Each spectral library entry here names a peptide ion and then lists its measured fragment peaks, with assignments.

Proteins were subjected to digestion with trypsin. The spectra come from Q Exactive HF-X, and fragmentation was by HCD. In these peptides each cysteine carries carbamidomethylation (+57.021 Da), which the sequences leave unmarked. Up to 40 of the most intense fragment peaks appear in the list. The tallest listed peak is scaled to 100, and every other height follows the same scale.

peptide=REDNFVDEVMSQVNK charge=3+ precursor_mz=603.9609
- 120.083 (77) = immonium F
- 129.104 (8) = y1-H2O
- 136.078 (100)
- 147.115 (10) = y1
- 157.136 (13)
- 178.089 (12)
- 185.131 (33)
- 191.120 (10)
- 216.101 (19)
- 219.116 (12)
- 223.111 (49)
- 227.105 (9)
- 233.095 (9)
- 249.128 (8)
- 251.106 (31)
- 261.160 (10) = y2
- 272.175 (10)
- 310.180 (11)
- 342.134 (20)
- 380.165 (18)
- 504.275 (15)
- 515.228 (15) = b4
- 575.323 (14) = y5
- 584.845 (9)
- 585.349 (11)
- 625.327 (30)
- 662.298 (28) = b5
- 706.365 (20) = y6
- 738.413 (44)
- 755.909 (19)
- 773.488 (9)
- 788.435 (10)
- 809.451 (47)
- 876.395 (11) = b7
- 901.519 (13)
- 956.522 (46)
- 1005.441 (18) = b8
- 1043.556 (29)
- 1168.684 (10)
- 1169.683 (13)
P(correct): 99%